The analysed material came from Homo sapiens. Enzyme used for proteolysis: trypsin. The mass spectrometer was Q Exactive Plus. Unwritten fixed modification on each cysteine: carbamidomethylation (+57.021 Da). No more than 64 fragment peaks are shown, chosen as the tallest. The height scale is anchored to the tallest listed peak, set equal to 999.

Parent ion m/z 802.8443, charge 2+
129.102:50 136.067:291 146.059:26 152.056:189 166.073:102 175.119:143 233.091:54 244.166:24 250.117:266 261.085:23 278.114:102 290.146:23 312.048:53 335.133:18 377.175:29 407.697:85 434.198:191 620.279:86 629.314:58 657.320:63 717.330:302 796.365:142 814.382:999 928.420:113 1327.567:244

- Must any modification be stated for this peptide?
  No, there is none to report.

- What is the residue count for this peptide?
  The peptide has 15 residues.

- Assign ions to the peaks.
  175.119 is y1, 250.117 is a2, 261.085 is b2-NH3, 278.114 is b2, 290.146 is y2, 335.133 is b3, 377.175 is y3, 407.697 is y7 2+, 434.198 is y4, 620.279 is y5, 717.330 is y6, 796.365 is y7-H2O, 814.382 is y7, 928.420 is y8, 1327.567 is y13

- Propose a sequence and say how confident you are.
  NYGGGNNNPPWGSDR
Match probability: 99%
Alternative assignments: none

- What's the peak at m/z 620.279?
  The peak at m/z 620.279 is assigned to y5, which represents the last 5 residues (WGSDR), charge 1+.

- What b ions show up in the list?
  b2 and b3.

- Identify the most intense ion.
  m/z 814.382 is labelled y7, which refers to the last 7 residues (PPWGSDR), charge 1+.

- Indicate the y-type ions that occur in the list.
  y1, y2, y3, y4, y5, y6, y7, y8 and y13.